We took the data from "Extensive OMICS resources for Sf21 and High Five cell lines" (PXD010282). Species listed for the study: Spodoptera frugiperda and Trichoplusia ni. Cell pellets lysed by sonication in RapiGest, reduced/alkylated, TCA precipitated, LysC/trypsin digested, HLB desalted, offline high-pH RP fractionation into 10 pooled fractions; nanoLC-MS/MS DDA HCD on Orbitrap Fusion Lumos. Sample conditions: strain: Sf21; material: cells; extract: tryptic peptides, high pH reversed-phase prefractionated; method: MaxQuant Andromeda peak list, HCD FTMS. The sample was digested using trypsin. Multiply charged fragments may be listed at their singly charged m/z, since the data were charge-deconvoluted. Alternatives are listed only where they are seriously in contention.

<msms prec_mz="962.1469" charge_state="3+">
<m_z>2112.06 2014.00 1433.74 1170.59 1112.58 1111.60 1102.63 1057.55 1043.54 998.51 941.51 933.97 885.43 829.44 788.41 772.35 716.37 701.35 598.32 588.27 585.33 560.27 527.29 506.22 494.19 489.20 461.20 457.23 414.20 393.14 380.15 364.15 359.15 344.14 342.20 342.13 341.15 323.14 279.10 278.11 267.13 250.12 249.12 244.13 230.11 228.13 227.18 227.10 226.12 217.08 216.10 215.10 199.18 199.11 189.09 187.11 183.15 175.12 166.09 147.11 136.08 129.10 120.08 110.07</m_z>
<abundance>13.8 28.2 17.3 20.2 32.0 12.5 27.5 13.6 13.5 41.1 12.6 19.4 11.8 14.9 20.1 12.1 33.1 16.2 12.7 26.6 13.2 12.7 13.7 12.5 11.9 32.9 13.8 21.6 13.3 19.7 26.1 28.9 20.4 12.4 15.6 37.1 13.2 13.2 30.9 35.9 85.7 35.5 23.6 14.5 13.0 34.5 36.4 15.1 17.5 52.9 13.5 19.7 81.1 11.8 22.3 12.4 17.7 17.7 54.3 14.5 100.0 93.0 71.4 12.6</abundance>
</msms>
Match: LIDDKPTSQIASQKPEDFVLNYDTF - 99%
Share of listed intensity explained: 54%; Bonds covered: 12 of 24; Peptide ends: one end was not made by the enzyme; Order not shown by the fragments: P6-Q9, A11-D17, L20-N21, Y22-D23
Fragment matches:
mz,ion
120.08,immonium F
136.08,immonium Y
166.09,y1
199.18,a2
227.18,b2
249.12,y2-H2O
267.13,y2
342.13,PED internal
342.20,b3
344.14,IDD internal
359.15,DDK internal
364.15,y3-H2O
380.15,YDT internal
393.14,NYD internal
414.20,PTSQ internal
457.23,b4
489.20,PEDF internal
494.19,NYDT internal
506.22,LNYD internal
585.33,b5
588.27,PEDFV internal
598.32,PTSQIA internal
701.35,PEDFVL internal
772.35,y6
933.97,b17^2
998.51,b9
1111.60,b10
1170.59,b21^2
2014.00,b18